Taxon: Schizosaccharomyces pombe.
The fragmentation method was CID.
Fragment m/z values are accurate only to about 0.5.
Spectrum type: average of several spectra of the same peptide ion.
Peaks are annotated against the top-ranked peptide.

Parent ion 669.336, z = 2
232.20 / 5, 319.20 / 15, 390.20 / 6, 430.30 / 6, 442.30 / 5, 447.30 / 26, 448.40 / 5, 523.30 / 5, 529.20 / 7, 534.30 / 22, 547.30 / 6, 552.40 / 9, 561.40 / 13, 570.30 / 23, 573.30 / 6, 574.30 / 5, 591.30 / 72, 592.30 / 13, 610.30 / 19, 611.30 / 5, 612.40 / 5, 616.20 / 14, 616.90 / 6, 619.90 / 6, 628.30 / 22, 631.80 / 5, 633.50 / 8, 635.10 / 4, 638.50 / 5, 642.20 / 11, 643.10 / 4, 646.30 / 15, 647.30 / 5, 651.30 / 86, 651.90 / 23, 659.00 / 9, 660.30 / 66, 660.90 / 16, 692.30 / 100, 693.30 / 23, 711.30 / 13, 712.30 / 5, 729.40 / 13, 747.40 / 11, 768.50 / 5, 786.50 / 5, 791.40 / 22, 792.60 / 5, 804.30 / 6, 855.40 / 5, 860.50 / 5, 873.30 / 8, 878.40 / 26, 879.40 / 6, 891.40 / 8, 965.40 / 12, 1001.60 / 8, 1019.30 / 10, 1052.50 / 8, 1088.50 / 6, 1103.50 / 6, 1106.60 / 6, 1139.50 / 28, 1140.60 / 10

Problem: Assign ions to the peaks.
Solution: 232.20: y2 +GR, 319.20: y3 +S, 390.20: y4 +A, 447.30: y5 +G, 534.30: y6 +S, 591.30: y7 +G, 692.30: y8 +T, 791.40: y9 +V, 878.40: y10 +S, 965.40: y11 +S, 1052.50: y12 +S, 1139.50: y13 +S, 570.30: y13^2+, 619.90: y14^2+ +V, 547.30: b6, 646.30: b7 +V, 747.40: b8 +T, 804.30: b9 +G, 891.40: b10 +S, 1106.60: b13 +GAS, 430.30: y5-NH3, 573.30: y7-H2O, 860.50: y10-H2O, 561.40: y13-H2O^2+, 442.30: b5-H2O, 529.20: b6-H2O, 628.30: b7-H2O, 729.40: b8-H2O, 786.50: b9-H2O, 1088.50: b13-H2O, 660.30: prec-H2O^2+, 448.40: y5 13C, 592.30: y7 13C, 647.30: b7 13C, 693.30: y8 13C, 792.60: y9 13C, 879.40: y10 13C, 1140.60: y13 13C

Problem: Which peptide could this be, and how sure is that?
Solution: VVSSSSVTGSGASGR - 99%